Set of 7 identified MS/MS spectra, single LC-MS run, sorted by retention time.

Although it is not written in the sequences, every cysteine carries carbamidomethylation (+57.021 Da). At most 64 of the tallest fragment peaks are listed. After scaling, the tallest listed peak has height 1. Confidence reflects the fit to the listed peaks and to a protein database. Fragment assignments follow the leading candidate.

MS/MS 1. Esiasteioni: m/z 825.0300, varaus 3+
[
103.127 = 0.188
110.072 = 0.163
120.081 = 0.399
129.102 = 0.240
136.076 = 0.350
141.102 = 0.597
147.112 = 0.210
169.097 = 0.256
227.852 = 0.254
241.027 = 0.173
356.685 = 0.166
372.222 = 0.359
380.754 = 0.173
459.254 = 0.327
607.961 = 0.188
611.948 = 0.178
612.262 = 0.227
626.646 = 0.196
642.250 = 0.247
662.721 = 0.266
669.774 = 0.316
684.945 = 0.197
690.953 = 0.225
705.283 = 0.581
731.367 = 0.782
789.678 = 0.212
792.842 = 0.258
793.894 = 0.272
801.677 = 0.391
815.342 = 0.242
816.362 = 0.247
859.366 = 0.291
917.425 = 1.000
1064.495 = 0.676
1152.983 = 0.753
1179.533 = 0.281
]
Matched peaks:
147.11 → y1
372.22 → y3
459.25 → y4
731.37 → y7
917.43 → y9
1064.50 → y10
1179.53 → y11
859.37 → y16++
1152.98 → y21++
169.10 → b2
705.28 → b13++
129.10 → y1-H2O
141.10 → a2
110.07 → imm(H)
120.08 → imm(F)
Proposed sequence: APSEEELHGDQTDFGQ(deam)GSQSPQK (high)
Theoretical neutral mass: 2472.0677 Da
Order not fixed by the main ion series: A1-P2, S3-L7, H8-T12, G15-Q16, G17-Q19, P21-Q22

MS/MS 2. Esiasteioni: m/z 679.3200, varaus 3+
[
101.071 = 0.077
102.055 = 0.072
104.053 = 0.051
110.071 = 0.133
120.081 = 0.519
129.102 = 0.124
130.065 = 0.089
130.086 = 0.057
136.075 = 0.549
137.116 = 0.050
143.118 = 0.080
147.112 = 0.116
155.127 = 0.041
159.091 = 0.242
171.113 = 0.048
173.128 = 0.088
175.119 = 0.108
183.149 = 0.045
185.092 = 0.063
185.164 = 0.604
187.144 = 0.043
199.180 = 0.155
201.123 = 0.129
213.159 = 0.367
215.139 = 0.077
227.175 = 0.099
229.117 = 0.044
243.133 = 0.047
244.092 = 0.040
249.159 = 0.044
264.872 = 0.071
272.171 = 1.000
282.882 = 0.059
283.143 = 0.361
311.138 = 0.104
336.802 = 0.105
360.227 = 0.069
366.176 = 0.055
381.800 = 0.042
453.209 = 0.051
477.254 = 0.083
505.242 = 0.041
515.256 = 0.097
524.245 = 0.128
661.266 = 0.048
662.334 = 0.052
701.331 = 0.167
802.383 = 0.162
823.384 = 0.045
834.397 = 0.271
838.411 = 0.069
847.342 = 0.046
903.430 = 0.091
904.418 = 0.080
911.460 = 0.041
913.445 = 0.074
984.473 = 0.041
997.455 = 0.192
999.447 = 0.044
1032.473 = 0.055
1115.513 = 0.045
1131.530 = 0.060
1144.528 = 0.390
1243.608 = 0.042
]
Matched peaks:
175.12 → y1
272.17 → y2
515.26 → y4
701.33 → y5
802.38 → y6
903.43 → y7
311.14 → b2
904.42 → b7
1032.47 → b8
1115.51 → b9-H2O
283.14 → a2
201.12 → int. LN(deam)-CO
229.12 → int. LN(deam)
244.09 → int. DQ
366.18 → int. LN(deam)H
101.07 → imm(Q)
110.07 → imm(H)
120.08 → imm(F)
136.08 → imm(Y)
159.09 → imm(W)
Proposed sequence: YFLN(deam)HIDQTTTWQDPR (high)
Theoretical neutral mass: 2034.9436 Da
Order not fixed by the main ion series: Y1-F2, L3-D7, Q13-D14

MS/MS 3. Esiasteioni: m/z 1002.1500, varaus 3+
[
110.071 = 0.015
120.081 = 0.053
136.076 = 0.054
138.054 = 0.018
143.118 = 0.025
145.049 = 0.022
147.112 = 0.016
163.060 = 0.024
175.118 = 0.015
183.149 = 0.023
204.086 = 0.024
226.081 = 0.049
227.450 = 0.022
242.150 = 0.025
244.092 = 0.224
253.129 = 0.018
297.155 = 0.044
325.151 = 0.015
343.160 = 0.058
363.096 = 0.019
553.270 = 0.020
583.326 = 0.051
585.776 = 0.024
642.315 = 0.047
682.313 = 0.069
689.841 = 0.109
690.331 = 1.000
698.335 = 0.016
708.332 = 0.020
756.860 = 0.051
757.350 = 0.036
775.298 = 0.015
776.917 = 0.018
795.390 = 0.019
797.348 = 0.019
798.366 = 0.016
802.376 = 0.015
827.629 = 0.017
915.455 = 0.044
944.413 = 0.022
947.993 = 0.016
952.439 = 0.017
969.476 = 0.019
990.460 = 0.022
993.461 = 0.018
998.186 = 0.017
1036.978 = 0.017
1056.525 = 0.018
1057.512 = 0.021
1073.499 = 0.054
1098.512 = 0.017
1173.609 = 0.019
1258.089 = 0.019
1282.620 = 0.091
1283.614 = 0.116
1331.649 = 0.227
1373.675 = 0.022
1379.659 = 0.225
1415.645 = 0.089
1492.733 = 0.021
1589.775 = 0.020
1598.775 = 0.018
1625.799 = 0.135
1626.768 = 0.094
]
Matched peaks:
175.12 → y1
553.27 → y4
682.31 → y5
797.35 → y6
944.41 → y7
1057.51 → y8
1282.62 → y10
1379.66 → y11
690.33 → y11++
1492.73 → y12
1589.78 → y13
795.39 → y13++
1331.65 → y23++
244.09 → b2
343.16 → b3
1415.65 → b13
708.33 → b13++
756.86 → b14++
1625.80 → b15
226.08 → b2-H2O
325.15 → b3-H2O
242.15 → int. QI
583.33 → int. PPQIF
120.08 → imm(F)
136.08 → imm(Y)
1283.61 → y10 isotope
Proposed sequence: ENVPENSRPATGYPLPPQIFN(deam)ESQYR (high)
Theoretical neutral mass: 3003.4363 Da
Order not fixed by the main ion series: E1-N2, P4-Y13, P17-Q18, S23-Y25

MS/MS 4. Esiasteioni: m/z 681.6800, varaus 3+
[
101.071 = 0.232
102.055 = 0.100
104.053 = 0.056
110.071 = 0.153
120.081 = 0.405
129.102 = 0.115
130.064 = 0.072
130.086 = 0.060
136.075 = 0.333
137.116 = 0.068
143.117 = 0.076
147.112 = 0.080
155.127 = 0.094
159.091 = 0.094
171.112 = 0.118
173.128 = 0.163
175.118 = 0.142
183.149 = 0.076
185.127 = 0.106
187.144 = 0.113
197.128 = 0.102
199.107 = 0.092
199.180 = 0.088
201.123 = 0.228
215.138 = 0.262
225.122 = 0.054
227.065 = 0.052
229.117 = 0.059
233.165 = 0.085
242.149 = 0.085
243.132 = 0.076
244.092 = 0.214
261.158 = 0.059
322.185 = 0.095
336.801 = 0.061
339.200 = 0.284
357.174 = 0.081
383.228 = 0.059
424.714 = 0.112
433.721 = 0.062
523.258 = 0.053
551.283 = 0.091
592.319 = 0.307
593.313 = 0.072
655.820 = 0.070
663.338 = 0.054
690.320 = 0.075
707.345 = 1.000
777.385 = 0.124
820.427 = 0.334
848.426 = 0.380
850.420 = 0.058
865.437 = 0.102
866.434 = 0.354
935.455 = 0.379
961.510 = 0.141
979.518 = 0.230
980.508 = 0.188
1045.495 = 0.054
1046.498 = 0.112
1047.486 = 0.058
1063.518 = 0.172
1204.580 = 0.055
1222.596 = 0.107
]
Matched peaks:
175.12 → y1
322.19 → y2
592.32 → y5
707.35 → y6
820.43 → y7
935.46 → y8
1063.52 → y9
243.13 → b2
866.43 → b8
433.72 → b8++
979.52 → b9
1222.60 → b11
690.32 → y6-NH3
1045.50 → y9-H2O
523.26 → y9-H2O++
225.12 → b2-H2O
663.34 → b6-H2O
777.39 → b7-H2O
848.43 → b8-H2O
424.71 → b8-H2O++
961.51 → b9-H2O
102.06 → a1
215.14 → a2
173.13 → int. LS-CO
185.13 → int. AL
201.12 → int. LS
229.12 → int. DL
242.15 → int. LQ
244.09 → int. QD
357.17 → int. LQD
101.07 → imm(Q)
110.07 → imm(H)
120.08 → imm(F)
1046.50 → y9-H2O isotope
Proposed sequence: ELSLHTNALQDLDGNVFR isolated at M+1 (high)
Theoretical neutral mass: 2041.0229 Da
Order not fixed by the main ion series: E1-L2, S3-A8, G14-V16

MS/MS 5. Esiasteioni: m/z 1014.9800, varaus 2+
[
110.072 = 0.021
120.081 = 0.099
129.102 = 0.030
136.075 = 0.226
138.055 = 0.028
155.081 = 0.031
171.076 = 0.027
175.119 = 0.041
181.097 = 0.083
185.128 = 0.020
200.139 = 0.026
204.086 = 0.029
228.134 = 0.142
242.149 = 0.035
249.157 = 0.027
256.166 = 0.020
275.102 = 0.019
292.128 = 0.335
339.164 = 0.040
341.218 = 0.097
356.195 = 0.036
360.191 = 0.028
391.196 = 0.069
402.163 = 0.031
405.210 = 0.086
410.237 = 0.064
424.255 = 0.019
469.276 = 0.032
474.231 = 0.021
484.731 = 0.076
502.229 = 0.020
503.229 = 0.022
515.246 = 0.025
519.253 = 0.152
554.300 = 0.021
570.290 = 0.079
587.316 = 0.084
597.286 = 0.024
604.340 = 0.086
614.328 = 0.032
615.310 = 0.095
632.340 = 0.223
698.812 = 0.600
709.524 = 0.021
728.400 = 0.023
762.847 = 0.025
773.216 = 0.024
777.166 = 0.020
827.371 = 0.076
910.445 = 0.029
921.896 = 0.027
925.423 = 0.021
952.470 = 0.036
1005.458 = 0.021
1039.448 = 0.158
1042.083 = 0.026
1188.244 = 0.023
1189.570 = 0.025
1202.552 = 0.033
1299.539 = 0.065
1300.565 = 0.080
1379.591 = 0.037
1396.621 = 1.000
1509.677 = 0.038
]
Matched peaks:
175.12 → y1
597.29 → y4
827.37 → y6
1039.45 → y8
1396.62 → y11
698.81 → y11++
292.13 → b2
405.21 → b3
519.25 → b4
632.34 → b5
1379.59 → y11-NH3
275.10 → b2-NH3
502.23 → b4-NH3
614.33 → b5-H2O
615.31 → b5-NH3
604.34 → a5
1005.46 → precursor-H2O++
200.14 → int. LN-CO
228.13 → int. LN
242.15 → int. QL
341.22 → int. LNL
356.20 → int. QLN
469.28 → int. QLNL
136.08 → imm(Y)
503.23 → b4-NH3 isotope
Proposed sequence: YQLNLPPYPDTECVYR isolated at M+1 (high)
Theoretical neutral mass: 2026.9459 Da
Order not fixed by the main ion series: Y1-Q2, P6-Y8, P9-D10, T11-E12, C13-Y15

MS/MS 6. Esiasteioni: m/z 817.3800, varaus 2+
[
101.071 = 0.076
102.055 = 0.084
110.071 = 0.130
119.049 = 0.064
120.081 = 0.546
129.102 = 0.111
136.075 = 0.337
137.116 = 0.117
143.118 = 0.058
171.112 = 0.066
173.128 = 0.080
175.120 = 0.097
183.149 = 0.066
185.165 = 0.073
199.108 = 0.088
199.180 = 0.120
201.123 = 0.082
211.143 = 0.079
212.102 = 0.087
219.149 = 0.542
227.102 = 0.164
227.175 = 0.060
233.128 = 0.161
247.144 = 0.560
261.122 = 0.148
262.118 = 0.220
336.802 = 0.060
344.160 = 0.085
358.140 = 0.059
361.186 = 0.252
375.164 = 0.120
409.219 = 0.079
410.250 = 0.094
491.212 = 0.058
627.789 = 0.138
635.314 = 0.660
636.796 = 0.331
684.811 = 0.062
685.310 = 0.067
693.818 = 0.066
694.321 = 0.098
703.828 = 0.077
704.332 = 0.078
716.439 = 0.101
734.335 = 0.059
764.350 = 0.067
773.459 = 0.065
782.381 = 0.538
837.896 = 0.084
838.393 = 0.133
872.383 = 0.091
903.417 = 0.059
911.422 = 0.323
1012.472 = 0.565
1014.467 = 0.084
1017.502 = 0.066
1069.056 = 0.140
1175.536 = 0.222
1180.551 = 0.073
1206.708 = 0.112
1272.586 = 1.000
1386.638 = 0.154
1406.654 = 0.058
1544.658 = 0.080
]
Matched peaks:
175.12 → y1
409.22 → y3
635.31 → y5
782.38 → y6
911.42 → y7
1012.47 → y8
1175.54 → y9
1272.59 → y10
636.80 → y10++
1386.64 → y11
693.82 → y11++
247.14 → b2
361.19 → b3
627.79 → y10-H2O++
684.81 → y11-H2O++
685.31 → y11-NH3++
344.16 → b3-NH3
704.33 → b6-H2O
219.15 → a2
199.11 → int. PE-CO
212.10 → int. NP
227.10 → int. PE
233.13 → int. PY-CO
261.12 → int. PY
262.12 → int. FN
375.16 → int. NPY
491.21 → int. PYTE
102.06 → imm(E)
120.08 → imm(F)
136.08 → imm(Y)
694.32 → y11++ isotope
Proposed sequence: VFNPYTEFPEFSR isolated at M+1 (high)
Theoretical neutral mass: 1631.7620 Da
Order not fixed by the main ion series: V1-F2, P9-E10, F11-S12

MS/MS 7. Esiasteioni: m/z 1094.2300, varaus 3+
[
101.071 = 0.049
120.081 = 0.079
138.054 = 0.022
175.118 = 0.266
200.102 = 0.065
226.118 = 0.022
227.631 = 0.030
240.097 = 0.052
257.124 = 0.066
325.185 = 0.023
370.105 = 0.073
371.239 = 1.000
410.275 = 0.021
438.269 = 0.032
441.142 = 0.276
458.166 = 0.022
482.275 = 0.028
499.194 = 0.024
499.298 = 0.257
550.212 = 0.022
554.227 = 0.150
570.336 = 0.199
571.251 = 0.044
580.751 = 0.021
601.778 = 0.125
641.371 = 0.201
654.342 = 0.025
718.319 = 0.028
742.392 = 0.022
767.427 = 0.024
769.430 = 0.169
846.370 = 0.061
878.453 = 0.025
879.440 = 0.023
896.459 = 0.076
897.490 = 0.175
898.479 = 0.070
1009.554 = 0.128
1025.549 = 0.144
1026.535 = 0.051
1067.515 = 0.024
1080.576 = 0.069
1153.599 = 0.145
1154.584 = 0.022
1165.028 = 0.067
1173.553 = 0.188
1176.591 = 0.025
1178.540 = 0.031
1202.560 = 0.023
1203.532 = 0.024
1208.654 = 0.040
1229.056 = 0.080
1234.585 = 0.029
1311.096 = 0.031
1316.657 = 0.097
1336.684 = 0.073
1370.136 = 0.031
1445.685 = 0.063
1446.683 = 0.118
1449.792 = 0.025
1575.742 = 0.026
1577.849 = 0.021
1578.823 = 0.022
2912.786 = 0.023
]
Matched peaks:
175.12 → y1
371.24 → y3
499.30 → y4
570.34 → y5
641.37 → y6
769.43 → y7
897.49 → y8
1025.55 → y9
1153.60 → y10
1316.66 → y11
325.19 → b4
438.27 → b5
654.34 → b7
767.43 → b8
896.46 → b9
1009.55 → b10
1080.58 → b11
1208.65 → b12
1449.79 → b14
1577.85 → b15
482.28 → y4-NH3
878.45 → b9-H2O
410.28 → a5
200.10 → int. AQ
226.12 → int. QP
257.12 → int. QQ
550.21 → int. QEEY
101.07 → imm(Q)
Proposed sequence: GPLGLTDLELAQQLQQEEYQQQQAAQPVR isolated at M+1 (high)
Theoretical neutral mass: 3278.6531 Da
Order not fixed by the main ion series: G1-G4, T6-D7, Q13-L14, Q16-E18, P27-V28

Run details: The sample comes from Homo sapiens. Digestion: trypsin. Ions fragmented via HCD.